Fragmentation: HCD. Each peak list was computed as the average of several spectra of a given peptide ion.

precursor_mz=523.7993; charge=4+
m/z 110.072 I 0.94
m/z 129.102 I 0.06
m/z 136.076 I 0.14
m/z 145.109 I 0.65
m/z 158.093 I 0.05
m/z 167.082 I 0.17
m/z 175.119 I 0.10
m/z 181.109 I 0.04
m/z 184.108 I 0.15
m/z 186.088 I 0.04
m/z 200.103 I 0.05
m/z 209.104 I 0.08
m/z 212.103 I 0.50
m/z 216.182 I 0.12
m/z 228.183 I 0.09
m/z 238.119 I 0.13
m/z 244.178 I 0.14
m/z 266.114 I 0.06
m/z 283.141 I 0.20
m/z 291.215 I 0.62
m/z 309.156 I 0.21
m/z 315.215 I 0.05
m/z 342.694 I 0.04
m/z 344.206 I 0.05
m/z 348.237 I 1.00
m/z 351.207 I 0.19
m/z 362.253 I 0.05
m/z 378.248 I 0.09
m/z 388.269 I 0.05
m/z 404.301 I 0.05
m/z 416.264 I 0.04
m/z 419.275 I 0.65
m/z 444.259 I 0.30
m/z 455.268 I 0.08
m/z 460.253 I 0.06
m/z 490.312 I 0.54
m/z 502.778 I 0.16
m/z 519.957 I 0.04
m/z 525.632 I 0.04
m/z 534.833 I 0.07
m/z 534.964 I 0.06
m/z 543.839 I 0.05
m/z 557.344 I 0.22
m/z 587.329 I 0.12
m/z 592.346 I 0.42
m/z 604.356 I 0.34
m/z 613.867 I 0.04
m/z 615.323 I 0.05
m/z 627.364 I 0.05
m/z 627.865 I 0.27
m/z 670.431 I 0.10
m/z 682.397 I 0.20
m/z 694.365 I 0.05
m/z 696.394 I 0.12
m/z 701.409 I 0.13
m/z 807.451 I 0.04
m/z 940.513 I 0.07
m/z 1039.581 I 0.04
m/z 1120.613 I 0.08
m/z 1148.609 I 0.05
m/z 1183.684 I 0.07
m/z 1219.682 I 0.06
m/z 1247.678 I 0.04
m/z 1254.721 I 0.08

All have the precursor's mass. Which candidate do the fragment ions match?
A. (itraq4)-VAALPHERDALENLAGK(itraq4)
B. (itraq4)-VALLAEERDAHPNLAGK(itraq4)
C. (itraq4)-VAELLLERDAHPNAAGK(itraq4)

Answer: C

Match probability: 99%
Matched peaks: 110.07 = immonium H, 145.11 = whole tag, 158.09 = int NA-CO, 181.11 = int AH-CO, 184.11 = int PN-CO, 186.09 = int NA, 200.10 = int AAG, 209.10 = int AH, 212.10 = int PN, 216.18 = a1, 244.18 = b1, 283.14 = int PNA, 291.22 = y1, 315.22 = b2, 342.69 = y6-NH3^2+, 348.24 = y2, 351.21 = y6^2+, 416.26 = a3, 419.28 = y3, 444.26 = b3, 490.31 = y4, 534.83 = b8^2+, 534.96 = b13^3+, 557.34 = b4, 587.33 = y5-NH3, 592.35 = b9^2+, 604.36 = y5, 627.87 = b10^2+, 670.43 = b5, 696.39 = b11^2+, 701.41 = y6, 1183.68 = b9, 1254.72 = b10